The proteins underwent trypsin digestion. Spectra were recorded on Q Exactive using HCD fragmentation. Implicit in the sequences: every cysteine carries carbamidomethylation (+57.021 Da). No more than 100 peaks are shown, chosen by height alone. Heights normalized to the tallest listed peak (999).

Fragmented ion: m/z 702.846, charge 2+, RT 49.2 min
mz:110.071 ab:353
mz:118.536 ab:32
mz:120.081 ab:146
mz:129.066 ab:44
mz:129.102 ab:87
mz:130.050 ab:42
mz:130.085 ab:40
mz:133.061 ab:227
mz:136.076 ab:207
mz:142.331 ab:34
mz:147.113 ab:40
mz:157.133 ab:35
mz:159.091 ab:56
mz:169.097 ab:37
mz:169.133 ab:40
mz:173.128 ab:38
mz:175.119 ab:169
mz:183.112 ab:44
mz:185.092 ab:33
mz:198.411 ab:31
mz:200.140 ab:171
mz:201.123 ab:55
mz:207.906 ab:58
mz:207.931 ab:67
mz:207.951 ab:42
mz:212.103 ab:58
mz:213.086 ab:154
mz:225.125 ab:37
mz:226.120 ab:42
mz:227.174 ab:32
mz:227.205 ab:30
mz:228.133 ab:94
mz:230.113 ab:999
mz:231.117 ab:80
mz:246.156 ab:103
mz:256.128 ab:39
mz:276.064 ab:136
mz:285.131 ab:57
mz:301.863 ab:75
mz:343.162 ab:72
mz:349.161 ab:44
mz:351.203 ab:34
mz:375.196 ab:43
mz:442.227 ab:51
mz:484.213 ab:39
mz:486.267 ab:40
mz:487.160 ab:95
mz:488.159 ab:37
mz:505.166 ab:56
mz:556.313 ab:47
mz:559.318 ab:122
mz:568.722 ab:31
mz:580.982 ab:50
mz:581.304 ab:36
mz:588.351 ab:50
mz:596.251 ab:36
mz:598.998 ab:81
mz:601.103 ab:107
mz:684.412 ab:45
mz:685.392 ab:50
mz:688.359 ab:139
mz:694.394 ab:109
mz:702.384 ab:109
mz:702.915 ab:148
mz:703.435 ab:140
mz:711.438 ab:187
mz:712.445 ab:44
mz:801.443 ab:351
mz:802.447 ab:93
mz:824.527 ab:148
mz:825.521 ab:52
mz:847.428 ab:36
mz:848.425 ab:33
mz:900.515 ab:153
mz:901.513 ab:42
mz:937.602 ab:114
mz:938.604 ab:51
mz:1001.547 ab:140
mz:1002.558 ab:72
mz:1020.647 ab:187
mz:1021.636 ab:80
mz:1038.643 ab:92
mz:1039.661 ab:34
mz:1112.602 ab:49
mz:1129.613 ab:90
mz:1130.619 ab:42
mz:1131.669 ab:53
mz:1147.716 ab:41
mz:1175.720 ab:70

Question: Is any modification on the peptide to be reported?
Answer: No modification to report.

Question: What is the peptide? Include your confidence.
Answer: DCQTVLEALEAR
Confidence: high

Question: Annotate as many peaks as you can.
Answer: 175.12 is y1 | 246.16 is y2 | 276.06 is b2 | 375.20 is y3 | 487.16 is b4-H2O | 488.16 is b4-H2O isotope | 505.17 is b4 | 556.31 is y10-H2O^2 | 559.32 is y5 | 688.36 is y6 | 801.44 is y7 | 802.45 is y7 isotope | 900.52 is y8 | 901.51 is y8 isotope | 1001.55 is y9 | 1002.56 is y9 isotope | 1112.60 is y10-NH3 | 1129.61 is y10 | 1130.62 is y10 isotope

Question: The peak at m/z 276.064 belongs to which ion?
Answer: What appears at m/z 276.064 is b2, namely the first 2 residues (DC), charge 1+.

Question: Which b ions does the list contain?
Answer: b2 and b4.

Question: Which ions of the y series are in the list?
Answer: y1, y2, y3, y5, y6, y7, y8, y9 and y10.

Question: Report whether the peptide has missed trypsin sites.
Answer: None.